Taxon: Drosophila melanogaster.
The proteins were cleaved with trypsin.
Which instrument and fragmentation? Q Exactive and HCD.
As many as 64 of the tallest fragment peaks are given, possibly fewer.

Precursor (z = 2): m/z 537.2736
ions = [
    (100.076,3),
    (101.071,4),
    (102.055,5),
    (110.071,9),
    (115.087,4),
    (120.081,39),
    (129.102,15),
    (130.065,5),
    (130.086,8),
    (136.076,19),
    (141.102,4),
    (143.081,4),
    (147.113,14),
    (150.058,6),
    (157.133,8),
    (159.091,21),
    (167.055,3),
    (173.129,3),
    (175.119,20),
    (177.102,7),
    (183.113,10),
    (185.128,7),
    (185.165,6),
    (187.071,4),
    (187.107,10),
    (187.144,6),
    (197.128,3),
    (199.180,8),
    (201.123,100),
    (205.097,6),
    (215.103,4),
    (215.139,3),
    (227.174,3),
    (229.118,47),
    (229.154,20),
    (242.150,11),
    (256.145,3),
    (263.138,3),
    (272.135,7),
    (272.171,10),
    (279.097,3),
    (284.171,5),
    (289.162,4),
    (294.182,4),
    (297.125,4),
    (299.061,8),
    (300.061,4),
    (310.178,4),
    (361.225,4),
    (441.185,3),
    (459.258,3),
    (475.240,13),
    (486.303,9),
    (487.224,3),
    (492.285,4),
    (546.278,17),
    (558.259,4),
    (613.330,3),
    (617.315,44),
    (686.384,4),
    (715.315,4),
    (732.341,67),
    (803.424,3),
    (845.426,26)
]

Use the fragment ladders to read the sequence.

In neutral form, the 2+ precursor at m/z 537.2736 has a mass of 1072.533 Da.

y series, reading in from the C-terminus, initial value water plus a proton (19.018):
y1 175.119: +156.101 = R
y2 289.162: +114.043 = N
y3 475.240: +186.078 = W
y4 546.278: +71.038 = A
y5 617.315: +71.037 = A
y6 732.341: +115.026 = D
y7 845.426: +113.085 = L/I
Last y -> MH+ (whole peptide): 228.11 = maybe D + L/I, or E + V; order not shown

The steps fix <228.11>LDAAWNR, where a mass stands for residues that they leave open. L = Leu or Ile.

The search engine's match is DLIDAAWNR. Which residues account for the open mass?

DL weighs 228.111, for the gap of 228.11.
Whole peptide: calculated 1072.530 Da, measured 1072.533.

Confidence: 0.99
Ion assignments: a2 201.123, y6 732.341, b2 229.118, y5 617.315, y7 845.426, imm(W) 159.091, y1 175.119, y4 546.278, y3 475.240, internal LI-CO 199.180, y2-NH3 272.135, y2 289.162, internal DA 187.071, y6-NH3 715.315, internal AA 143.081, internal AA-CO 115.087, internal LI 227.174